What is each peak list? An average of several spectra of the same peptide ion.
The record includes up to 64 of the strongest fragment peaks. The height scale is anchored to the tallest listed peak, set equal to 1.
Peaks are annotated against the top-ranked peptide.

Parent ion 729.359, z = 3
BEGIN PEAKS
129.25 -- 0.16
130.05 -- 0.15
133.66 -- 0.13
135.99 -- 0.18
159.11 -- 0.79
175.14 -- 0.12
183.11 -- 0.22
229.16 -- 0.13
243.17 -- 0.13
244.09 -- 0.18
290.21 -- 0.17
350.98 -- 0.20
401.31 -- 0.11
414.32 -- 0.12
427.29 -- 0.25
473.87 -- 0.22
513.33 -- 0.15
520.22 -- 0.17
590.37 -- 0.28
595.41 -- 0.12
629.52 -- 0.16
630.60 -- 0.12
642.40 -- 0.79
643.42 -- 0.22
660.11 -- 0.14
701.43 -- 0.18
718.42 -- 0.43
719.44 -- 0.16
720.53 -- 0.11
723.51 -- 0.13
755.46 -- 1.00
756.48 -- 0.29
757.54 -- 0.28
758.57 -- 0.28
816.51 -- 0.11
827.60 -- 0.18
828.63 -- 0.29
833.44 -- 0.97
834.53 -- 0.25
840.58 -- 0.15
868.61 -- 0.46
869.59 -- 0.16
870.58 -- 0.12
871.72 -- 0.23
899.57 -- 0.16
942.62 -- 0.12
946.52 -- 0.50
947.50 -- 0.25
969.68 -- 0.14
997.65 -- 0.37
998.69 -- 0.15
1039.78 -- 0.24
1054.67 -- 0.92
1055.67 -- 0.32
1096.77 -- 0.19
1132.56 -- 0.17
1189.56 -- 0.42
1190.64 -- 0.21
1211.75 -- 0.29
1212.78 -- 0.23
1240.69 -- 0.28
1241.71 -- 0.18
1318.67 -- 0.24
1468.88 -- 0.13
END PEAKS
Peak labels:
290.21  y2 +RD
427.29  y3 +H
590.37  y4 +Y
718.42  y5 +Q
833.44  y6 +D
946.52  y7 +I
473.87  y7++
1132.56  y8 +W
1189.56  y9 +G
595.41  y9++
1318.67  y10 +E
660.11  y10++
414.32  b3 +RQE
513.33  b4 +V
642.40  b5 +E
755.46  b6 +I
868.61  b7 +I
997.65  b8 +E
1054.67  b9 +G
1240.69  b10 +W
1468.88  b12 +ID
828.63  y13-H2O++
942.62  y15-H2O++
871.72  b14-H2O++
129.25  a1
840.58  a7
723.51  parent-H2O+++
159.11  imm. W
643.42  b5 isotope
719.44  y5 isotope
756.48  b6 isotope
834.53  y6 isotope
869.59  b7 isotope
947.50  y7 isotope
998.69  b8 isotope
1055.67  b9 isotope
1190.64  y9 isotope
1241.71  b10 isotope
Best candidate: RQEVEIIEGWIDQYHRD [0.99]
Calculated monoisotopic mass: 2185.0552 Da; Explained intensity: 73%; Residues the ladder does not order: R1-E3, R16-D17

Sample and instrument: Sample organism: Zea mays. The spectra were recorded with HCD fragmentation. Low-resolution MS/MS; allow 0.5 m/z on fragment masses.